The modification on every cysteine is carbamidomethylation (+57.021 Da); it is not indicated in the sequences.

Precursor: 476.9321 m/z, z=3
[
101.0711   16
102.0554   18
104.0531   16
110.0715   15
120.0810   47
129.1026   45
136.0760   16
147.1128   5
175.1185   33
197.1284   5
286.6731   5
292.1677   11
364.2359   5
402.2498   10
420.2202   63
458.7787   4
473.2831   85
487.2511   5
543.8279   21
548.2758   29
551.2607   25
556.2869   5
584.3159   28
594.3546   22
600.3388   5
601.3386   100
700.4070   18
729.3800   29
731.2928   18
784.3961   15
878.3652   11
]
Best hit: GAKETLEVQAQVR
Estimated confidence: near certain
PTMs: none; Molecular formula: C60H105N19O21; Calculated monoisotopic mass: 1427.7732 Da; Precursor error: +0.9 ppm; Matched intensity: 54%; Bonds covered: 7 of 12; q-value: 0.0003; Residues whose order the peaks leave open: G1-T5, Q11-V12
Fragment assignments:
101.0711: a2
102.0554: immonium E
120.0810: b3-H2O++
175.1185: y1
402.2498: y3
473.2831: y4
487.2511: b5
584.3159: y5-NH3
600.3388: b6
601.3386: y5
700.4070: y6
729.3800: b7

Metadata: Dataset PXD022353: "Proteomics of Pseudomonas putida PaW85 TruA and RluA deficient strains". The material is from Pseudomonas putida KT2440. Sample details: strain: PaW85 (KT2440 isogenic); material: whole cells; genotype: truA deletion; medium: M9 glucose + casamino acids; time: mid-log phase. Digested with trypsin. The data come from LTQ Orbitrap XL.